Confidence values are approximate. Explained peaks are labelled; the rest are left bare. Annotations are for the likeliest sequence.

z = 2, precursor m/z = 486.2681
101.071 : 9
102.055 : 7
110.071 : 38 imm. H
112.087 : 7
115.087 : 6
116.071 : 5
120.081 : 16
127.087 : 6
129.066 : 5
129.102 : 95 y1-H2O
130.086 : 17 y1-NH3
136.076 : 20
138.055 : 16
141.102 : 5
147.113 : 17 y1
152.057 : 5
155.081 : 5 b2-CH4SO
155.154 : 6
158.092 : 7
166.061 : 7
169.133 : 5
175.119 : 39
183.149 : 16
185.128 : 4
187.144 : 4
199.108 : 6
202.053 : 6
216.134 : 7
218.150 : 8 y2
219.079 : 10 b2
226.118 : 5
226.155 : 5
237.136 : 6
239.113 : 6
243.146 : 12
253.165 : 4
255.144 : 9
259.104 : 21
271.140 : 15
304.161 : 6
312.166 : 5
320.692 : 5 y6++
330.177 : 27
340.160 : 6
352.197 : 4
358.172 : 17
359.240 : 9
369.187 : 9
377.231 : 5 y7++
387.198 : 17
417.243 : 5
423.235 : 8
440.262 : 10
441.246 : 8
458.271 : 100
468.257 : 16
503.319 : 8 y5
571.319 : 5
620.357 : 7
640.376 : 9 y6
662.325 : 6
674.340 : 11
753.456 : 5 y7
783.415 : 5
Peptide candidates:
1) AM[+15.9949]IHTLAAK [0.99]
Mods: oxidation on M2; Elemental formula: C42H74N12O12S; Precursor mass error: -5.5 ppm; Matched intensity: 28%; Protein: 4-amino-5-hydroxymethyl-2-methylpyrimidine phosphate synthase (nmt-1, A7UXC1); Location: 63-71; Taxon: Neurospora crassa

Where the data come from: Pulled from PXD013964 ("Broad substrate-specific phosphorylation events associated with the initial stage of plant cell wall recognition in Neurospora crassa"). Source organism: Neurospora crassa. Sample conditions: strain: FGSC 2489; genotype: wild type; medium: Vogel's salts, pre-grown on 2% sucrose; treatment: glucomannodextrins; dose: 2 mM; time: 2 minute. Proteins were subjected to digestion with trypsin. Mass spectrometer: Q Exactive.